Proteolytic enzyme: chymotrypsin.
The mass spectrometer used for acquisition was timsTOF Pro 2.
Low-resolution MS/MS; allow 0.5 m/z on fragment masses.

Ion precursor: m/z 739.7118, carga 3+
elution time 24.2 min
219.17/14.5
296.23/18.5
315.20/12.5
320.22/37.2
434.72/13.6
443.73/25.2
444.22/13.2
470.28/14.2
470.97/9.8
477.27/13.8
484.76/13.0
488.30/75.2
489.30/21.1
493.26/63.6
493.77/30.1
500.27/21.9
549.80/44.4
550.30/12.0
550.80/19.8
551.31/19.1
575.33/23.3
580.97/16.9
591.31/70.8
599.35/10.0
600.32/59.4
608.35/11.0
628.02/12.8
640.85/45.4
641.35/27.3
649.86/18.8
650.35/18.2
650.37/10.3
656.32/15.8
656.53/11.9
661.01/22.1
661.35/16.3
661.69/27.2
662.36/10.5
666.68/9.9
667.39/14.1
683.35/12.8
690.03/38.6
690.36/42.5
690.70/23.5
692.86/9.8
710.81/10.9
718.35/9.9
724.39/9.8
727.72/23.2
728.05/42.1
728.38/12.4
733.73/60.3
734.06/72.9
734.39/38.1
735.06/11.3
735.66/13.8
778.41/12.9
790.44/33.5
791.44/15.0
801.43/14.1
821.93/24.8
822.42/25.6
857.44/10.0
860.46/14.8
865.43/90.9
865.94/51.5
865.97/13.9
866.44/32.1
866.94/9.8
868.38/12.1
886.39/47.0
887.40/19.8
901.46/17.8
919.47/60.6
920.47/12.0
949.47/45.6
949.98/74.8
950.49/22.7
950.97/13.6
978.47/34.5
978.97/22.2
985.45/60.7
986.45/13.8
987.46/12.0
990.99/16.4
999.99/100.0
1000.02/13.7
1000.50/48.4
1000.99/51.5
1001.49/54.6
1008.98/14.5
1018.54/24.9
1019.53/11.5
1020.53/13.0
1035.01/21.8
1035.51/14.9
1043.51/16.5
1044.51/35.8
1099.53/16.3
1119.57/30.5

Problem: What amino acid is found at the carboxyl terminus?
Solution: L/I (leucine or isoleucine).

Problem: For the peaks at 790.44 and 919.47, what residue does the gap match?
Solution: The observed gap, 129.03, agrees with the residue mass of glutamate (E), 129.04.

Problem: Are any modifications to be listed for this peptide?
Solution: No modification to report.

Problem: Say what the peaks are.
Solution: 219.17 is y2+, 320.22 is y3+, 488.30 is y5+, 575.33 is y6+, 662.36 is y7+, 790.44 is y8+, 919.47 is y9+, 1018.54 is y10+, 1119.57 is y11+, 666.68 is y13++, 315.20 is b3+, 444.22 is b4+, 656.32 is b6+, 886.39 is b8+, 443.73 is b8++, 985.45 is b9+, 493.26 is b9++, 549.80 is b10++, 600.32 is b11++, 649.86 is b12++, 778.41 is b14++, 821.93 is b15++, 865.43 is b16++, 949.98 is b18++, 999.99 is b19++, 1043.51 is b20++, 470.28 is y5-H2O+, 901.46 is y9-H2O+, 868.38 is b8-H2O+, 734.06 is precursor-H2O+++, 489.30 is y5+ isotope, 791.44 is y8+ isotope, 920.47 is y9+ isotope, 986.45 is b9+ isotope, 1019.53 is y10+ isotope

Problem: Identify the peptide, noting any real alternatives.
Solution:
1. GTREPDTEVITVEKSSPATSL - 0.99

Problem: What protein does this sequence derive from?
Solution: Bcl-2-like protein 13 (BCL2L13, Q9BXK5), residues 356 to 376.